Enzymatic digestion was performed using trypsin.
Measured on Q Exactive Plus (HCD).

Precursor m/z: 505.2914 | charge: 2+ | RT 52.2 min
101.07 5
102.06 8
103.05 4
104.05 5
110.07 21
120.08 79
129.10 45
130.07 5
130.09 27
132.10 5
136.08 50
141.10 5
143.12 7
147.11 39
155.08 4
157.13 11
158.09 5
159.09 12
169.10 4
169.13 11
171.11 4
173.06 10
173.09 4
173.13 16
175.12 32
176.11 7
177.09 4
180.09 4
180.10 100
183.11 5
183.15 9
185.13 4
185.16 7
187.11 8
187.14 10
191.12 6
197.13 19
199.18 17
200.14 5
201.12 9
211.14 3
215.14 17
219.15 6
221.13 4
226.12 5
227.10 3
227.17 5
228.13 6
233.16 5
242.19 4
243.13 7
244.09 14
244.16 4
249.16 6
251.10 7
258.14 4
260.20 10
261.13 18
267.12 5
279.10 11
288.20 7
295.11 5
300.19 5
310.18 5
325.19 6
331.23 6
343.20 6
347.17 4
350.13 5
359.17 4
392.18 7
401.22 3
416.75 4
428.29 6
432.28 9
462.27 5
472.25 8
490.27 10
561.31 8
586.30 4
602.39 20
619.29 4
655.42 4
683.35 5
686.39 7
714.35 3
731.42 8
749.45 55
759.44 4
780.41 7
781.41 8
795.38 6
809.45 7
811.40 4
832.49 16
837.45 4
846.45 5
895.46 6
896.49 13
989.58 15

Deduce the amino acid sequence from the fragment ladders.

The 2+ precursor at m/z 505.2914 corresponds to a neutral mass of 1008.568 Da.

The y series is read from the C-terminus and starts from water plus a proton (19.018):
y1 147.11: +128.09 = K
y2 260.20: +113.09 = L/I
y3 331.23: +71.03 = A
y4 432.28: +101.05 = T
y6 602.39: +170.11 = a mass that would fit A + V, or G + L/I
y7 749.45: +147.06 = F
y8 896.49: +147.04 = M(+15.99)
Beyond the last y ion, up to the whole peptide (MH+): 113.09 = L/I

These singly charged ions give only part of the sequence: LM(ox)F[170.11 Da]TALK. L = Leu or Ile.

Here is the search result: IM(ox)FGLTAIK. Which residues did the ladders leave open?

- GL: calculated 170.106, observed 170.11
The whole peptide comes to 1008.568 Da, against 1008.568 measured.

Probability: 0.99
Interpreted peaks:
y1 +K: 147.11
y2 +I: 260.20
y3 +A: 331.23
y4 +T: 432.28
y6 +GL: 602.39
y7 +F: 749.45
y8 +M(ox): 896.49
b2 +IM(ox): 261.13
y1-H2O: 129.10
y1-NH3: 130.09
y2-H2O: 242.19
y8-CH4SO: 832.49
b2-CH4SO: 197.13
b4-CH4SO: 401.22
b7-CH4SO: 686.39
internal GLTA: 343.20
immonium M: 104.05
immonium F: 120.08